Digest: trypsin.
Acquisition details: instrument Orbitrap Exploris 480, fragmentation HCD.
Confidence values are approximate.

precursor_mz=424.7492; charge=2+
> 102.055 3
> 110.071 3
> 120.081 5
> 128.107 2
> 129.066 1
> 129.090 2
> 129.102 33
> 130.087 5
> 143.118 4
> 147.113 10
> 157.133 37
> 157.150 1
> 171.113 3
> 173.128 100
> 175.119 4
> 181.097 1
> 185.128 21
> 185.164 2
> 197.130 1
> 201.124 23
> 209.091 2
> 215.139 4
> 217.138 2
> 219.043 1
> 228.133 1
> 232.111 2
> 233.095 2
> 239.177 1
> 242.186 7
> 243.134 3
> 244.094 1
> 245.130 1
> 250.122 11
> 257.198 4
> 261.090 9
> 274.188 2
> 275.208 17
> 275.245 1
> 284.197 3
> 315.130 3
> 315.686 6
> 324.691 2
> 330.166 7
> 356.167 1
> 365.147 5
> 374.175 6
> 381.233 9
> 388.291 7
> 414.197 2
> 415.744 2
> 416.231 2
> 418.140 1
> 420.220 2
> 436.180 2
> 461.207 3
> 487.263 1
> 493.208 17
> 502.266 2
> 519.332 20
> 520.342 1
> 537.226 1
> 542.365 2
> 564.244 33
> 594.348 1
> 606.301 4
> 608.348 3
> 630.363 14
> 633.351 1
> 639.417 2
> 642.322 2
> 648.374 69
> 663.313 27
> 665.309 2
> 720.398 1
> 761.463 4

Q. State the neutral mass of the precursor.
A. The calculation (m/z − 1.00728) × 2 returns 847.484 Da.

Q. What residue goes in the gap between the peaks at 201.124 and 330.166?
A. gap=129.042; residue=glutamate (E); residue mass=129.043

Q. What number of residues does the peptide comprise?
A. Residue count: 7.

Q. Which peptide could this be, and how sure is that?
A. SLEMIKK - 0.99

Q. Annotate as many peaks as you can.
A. 147.11 [y(1)], 275.21 [y(2)], 388.29 [y(3)], 519.33 [y(4)], 648.37 [y(5)], 324.69 [y(5) 2+], 761.46 [y(6)], 381.23 [y(6) 2+], 201.12 [b(2)], 330.17 [b(3)], 461.21 [b(4)], 129.10 [y(1)-H2O], 130.09 [y(1)-NH3], 257.20 [y(2)-H2O], 630.36 [y(5)-H2O], 315.69 [y(5)-H2O 2+], 173.13 [a(2)], 415.74 [precursor-H2O 2+], 416.23 [precursor-NH3 2+], 215.14 [LE-CO internal], 217.14 [MI-CO internal], 233.10 [EM-CO internal], 242.19 [IK internal], 243.13 [LE internal], 245.13 [MI internal], 261.09 [EM internal], 356.17 [LEM-H2O internal], 374.18 [LEM internal], 502.27 [EMIK internal], 102.06 [immonium E]

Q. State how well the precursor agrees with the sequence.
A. The m/z should be 424.7491 in theory, so the error is +0.1 ppm.

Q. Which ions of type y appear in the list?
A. y1, y2, y3, y4, y5 and y6.